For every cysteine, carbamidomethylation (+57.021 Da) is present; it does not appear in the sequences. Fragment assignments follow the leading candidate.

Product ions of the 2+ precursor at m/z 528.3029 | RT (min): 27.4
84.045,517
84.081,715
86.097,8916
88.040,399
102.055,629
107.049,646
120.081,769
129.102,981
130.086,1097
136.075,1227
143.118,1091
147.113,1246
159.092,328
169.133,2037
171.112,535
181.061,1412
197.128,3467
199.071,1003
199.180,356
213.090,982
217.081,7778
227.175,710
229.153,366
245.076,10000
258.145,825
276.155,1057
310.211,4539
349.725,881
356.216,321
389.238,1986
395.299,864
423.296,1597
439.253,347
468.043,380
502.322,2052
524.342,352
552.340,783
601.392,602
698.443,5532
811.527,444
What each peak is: 147.113 (y(1)); 276.155 (y(2)); 389.238 (y(3)); 502.322 (y(4)); 601.392 (y(5)); 698.443 (y(6)); 349.725 (y(6)^2); 811.527 (y(7)); 245.076 (b(2)); 129.102 (y(1)-H2O); 130.086 (y(1)-NH3); 258.145 (y(2)-H2O); 88.040 (a(1)); 217.081 (a(2)); 169.133 (internal PV-CO); 197.128 (internal PV); 199.180 (internal LL-CO); 227.175 (internal LL); 310.211 (internal IPV); 356.216 (internal LLE); 423.296 (internal IPVL); 439.253 (internal EIPV); 552.340 (internal PVLLE); 84.045 (immonium E-H2O); 84.081 (immonium K-NH3); 86.097 (immonium L/I); 102.055 (immonium E)
Best match: DEIPVLLEK [confident, 99%]
PTMs: none
Elemental formula: C48H82N10O16
Precursor error: +0.2 ppm
Share of listed intensity explained: 86%
Organism: Saccharomyces cerevisiae
Observed mass: 1054.591 Da
Residues the ladder does not order: D1-E2

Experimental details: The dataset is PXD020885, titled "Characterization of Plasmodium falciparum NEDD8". Organism: Saccharomyces cerevisiae. Sample details: strain: BY4741; material: anti-HA immunoprecipitate of cell lysate; genotype: wild type; treatment: anti-HA immunoprecipitation; medium: YPD; extract: in-gel tryptic digest. Protease for the digest: trypsin. Acquisition: HCD on Q Exactive HF.